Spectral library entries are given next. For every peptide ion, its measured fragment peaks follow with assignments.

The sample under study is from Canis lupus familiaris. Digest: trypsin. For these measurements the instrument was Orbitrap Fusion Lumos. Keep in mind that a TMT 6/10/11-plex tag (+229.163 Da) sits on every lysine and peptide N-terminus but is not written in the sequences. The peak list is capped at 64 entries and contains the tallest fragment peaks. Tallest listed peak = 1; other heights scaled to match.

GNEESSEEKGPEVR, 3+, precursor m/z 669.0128
102.055=0.04 = Imm-E
109.089=0.04
109.306=0.05
123.578=0.05
156.465=0.06
161.056=0.06
170.021=0.06
173.149=0.06
175.119=0.39 = y1
219.699=0.07
230.170=0.39 = intact tag
248.180=0.09
257.161=0.08 = y2-NH3
274.172=0.08
274.187=0.67 = y2
293.407=0.08
321.718=0.07
376.277=0.11
395.299=0.07
401.234=0.08 = b2
423.891=0.08
457.786=0.13 = y6(2+)
493.276=0.11
502.282=0.08 = a3
511.284=0.34
522.307=0.16 = y7(2+)
530.277=0.30 = b3
557.308=0.09 = y5
608.009=0.07
659.322=0.11 = b4
673.861=0.24 = y10(2+)
738.380=0.09 = y11(2+)
753.380=0.20 = b10(2+)
801.906=0.12 = b11(2+)
901.959=0.09
962.430=0.18 = b7
1091.465=0.20 = b8
1108.500=0.10
1181.631=0.09
1272.708=0.08
1336.675=0.25
1448.732=0.17 = b9
1678.264=0.08
1694.798=0.09
1695.777=0.13
1703.849=0.24 = a12
1731.845=0.69 = b12
1775.869=0.18
1830.909=0.09 = b13
1832.891=0.27
1846.901=0.24
1849.912=1.00
1987.016=0.22
Est. probability: 99%